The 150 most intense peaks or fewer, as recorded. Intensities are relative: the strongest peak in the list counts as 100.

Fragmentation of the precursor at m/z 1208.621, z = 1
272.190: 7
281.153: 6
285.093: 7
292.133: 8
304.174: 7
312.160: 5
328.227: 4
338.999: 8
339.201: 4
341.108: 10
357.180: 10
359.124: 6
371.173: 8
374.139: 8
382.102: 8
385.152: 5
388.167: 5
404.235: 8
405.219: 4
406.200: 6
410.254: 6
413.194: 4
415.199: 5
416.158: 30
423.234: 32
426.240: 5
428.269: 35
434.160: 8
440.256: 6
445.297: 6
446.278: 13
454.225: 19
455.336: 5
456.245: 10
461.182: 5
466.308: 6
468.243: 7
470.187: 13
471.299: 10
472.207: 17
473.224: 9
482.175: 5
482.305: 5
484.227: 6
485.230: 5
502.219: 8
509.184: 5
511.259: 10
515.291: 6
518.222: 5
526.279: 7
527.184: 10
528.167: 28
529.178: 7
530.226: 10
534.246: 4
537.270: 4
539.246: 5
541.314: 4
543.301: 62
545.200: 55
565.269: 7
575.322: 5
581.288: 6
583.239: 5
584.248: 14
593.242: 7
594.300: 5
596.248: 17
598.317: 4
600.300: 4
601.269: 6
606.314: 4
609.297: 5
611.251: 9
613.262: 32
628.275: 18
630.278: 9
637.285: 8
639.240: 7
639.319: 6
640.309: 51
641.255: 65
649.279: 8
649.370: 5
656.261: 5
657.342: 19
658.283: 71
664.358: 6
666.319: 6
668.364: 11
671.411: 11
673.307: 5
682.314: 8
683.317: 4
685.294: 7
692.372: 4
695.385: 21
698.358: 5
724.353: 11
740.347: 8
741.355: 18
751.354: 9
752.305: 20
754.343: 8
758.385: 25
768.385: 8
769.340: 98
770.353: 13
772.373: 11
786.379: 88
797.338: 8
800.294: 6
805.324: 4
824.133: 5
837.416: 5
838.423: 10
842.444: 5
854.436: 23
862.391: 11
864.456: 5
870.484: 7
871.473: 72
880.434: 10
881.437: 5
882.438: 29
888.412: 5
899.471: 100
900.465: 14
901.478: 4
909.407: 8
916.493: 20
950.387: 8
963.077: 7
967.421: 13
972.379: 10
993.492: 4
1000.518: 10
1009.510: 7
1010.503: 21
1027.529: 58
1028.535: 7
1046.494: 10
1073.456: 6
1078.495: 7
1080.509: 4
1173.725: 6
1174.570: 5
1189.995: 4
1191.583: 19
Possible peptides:
- KLWDNELQY 99%
PTMs: none; Theoretical neutral mass: 1207.5873 Da; Explained intensity: 48%; Bond coverage: 8 of 8; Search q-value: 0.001; Source protein: Protein farnesyltransferase/geranylgeranyltransferase type-1 subunit alpha (FNTA, P49354); Organism: Homo sapiens; Precursor neutral mass: 1207.614 Da; Order not fixed by the main ion series: none
Annotation: b7+ 899.471, b6-NH3+ 769.340, b6+ 786.379, a7+ 871.473, b4+ 543.301, b8+ 1027.529, int WDNE 545.200, b5-NH3+ 640.309, b3+ 428.269, y3+ 423.234, int WDN 416.158, b7-NH3+ 882.438, a6+ 758.385, b8-NH3+ 1010.503, b5+ 657.342, precursor-NH3+ 1191.583, int DNEL 472.207, b7+ isotope 900.465, y7+ 967.421, b6-NH3+ isotope 770.353, int DNE-H2O 341.108, int NEL 357.180, b6-H2O+ 768.385, y7-NH3+ 950.387, y5-NH3+ 649.279, y2-H2O+ 292.133, b4-NH3+ 526.279, b8+ isotope 1028.535, b8-H2O+ 1009.510, int DNE 359.124, b5-H2O+ 639.319, y5+ 666.319, int LWD 415.199, b7+ 2nd isotope 901.478, y3-H2O+ 405.219, y8+ 1080.509

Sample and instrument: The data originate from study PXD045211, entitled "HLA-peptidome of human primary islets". The sample analysed here came from Homo sapiens. Experimental condition: material: pancreatic islets; clinical group: non-diabetic donor; treatment: none (untreated); extract: HLA class I-bound peptides (W6/32 immunoprecipitation). The peptides under study were measured in the absence of a protease digestion step. Measurements were performed with timsTOF SCP as the instrument.